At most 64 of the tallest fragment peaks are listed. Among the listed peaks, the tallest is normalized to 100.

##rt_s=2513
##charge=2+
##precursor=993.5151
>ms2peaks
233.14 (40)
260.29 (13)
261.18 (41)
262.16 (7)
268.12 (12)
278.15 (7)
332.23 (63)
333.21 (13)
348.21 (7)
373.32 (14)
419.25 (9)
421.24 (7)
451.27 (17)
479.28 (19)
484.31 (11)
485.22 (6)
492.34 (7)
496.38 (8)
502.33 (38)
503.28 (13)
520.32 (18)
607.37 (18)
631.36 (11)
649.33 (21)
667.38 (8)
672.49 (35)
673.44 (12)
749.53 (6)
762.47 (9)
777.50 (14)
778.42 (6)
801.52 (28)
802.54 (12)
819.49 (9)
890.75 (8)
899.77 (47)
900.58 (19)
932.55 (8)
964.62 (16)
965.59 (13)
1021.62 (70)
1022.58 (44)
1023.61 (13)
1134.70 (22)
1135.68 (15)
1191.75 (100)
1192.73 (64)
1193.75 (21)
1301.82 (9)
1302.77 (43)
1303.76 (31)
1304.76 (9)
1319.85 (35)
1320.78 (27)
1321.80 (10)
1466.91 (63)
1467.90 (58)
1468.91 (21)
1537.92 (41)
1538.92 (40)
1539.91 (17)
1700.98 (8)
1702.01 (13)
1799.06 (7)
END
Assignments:
- 260.29: y2 +LK
- 373.32: y3 +L
- 672.49: y6 +GLE
- 801.52: y7 +E
- 964.62: y8 +Y
- 1021.62: y9 +G
- 1134.70: y10 +L
- 1191.75: y11 +G
- 1319.85: y12 +Q
- 1466.91: y13 +F
- 1537.92: y14 +A
- 1700.98: y15 +Y
- 899.77: y16²⁺ +P
- 520.32: b5
- 667.38: b6 +F
- 965.59: b9 +QGL
- 484.31: y4-H2O
- 1301.82: y12-H2O
- 1302.77: y12-NH3
- 890.75: y16-H2O²⁺
- 268.12: b3-H2O
- 649.33: b6-H2O
- 777.50: b7-H2O
- 421.24: a4
- 492.34: a5
- 502.33: y4 or b5-H2O
- 673.44: y6 iso1
- 802.54: y7 iso1
- 1135.68: y10 iso1
- 1192.73: y11 iso1
- 1303.76: y12-NH3 iso1
- 1320.78: y12 iso1
- 1467.90: y13 iso1
- 1538.92: y14 iso1
Putative IDs: {"TSPYAFQGLGYEGLELLK": "very strong"}
Elemental formula: C93H140N20O28
Cleavages seen: 13 of 17
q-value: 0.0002
Observed mass: 1985.016 Da
Order not shown by the fragments: T1-S2, G13-E15, L17-K18

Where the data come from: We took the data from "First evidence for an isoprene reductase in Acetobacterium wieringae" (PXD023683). Sample conditions: organism: enrichment culture (Acetobacterium wieringae and Comamonas sp.); material: cells; medium: H2/bicarbonate minimal medium; treatment: no isoprene; time: 10 days. The protease used was trypsin. MS/MS on Orbitrap Fusion Lumos, fragmentation by HCD. Fragments were measured at unit resolution, so match them within 0.5 m/z.